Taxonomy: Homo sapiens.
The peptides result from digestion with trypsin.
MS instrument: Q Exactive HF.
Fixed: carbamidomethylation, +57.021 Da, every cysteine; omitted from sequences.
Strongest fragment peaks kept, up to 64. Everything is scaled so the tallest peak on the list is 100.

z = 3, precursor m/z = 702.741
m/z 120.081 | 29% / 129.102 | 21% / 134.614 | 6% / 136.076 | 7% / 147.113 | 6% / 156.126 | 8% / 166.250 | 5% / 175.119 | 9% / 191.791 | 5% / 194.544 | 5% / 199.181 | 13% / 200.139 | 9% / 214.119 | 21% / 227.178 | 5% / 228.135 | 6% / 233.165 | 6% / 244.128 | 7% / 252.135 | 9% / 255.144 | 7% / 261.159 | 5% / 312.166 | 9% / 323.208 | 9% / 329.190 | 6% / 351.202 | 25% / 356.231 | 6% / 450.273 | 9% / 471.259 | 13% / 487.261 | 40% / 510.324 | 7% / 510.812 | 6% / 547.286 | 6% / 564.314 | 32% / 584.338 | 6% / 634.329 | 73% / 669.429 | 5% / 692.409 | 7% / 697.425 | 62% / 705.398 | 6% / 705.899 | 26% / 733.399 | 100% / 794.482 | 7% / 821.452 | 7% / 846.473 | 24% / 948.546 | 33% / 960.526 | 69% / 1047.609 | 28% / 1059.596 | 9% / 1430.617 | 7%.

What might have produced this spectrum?
LLDKAGVPPGVVNIVFGTGPR, 99%

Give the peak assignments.
m/z 733.399: y7
m/z 634.329: y6
m/z 960.526: y9
m/z 697.425: b7
m/z 487.261: y5
m/z 948.546: b10
m/z 564.314: int PPGVVN
m/z 120.081: imm F
m/z 1047.609: b11
m/z 351.202: int GVPP
m/z 846.473: y8
m/z 214.119: int VN
m/z 199.181: a2
m/z 200.139: int KA
m/z 1059.596: y10
m/z 175.119: y1
m/z 312.166: y3-NH3
m/z 252.135: int PPG
m/z 450.273: int PPGVV
m/z 255.144: y2-NH3
m/z 794.482: b8
m/z 244.128: int DK
m/z 356.231: int KAGV
m/z 705.398: y14++
m/z 228.135: int NI
m/z 329.190: y3
m/z 227.178: b2
m/z 669.429: a7

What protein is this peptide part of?
2-aminomuconic semialdehyde dehydrogenase (ALDH8A1, Q9H2A2), residues 193 to 213.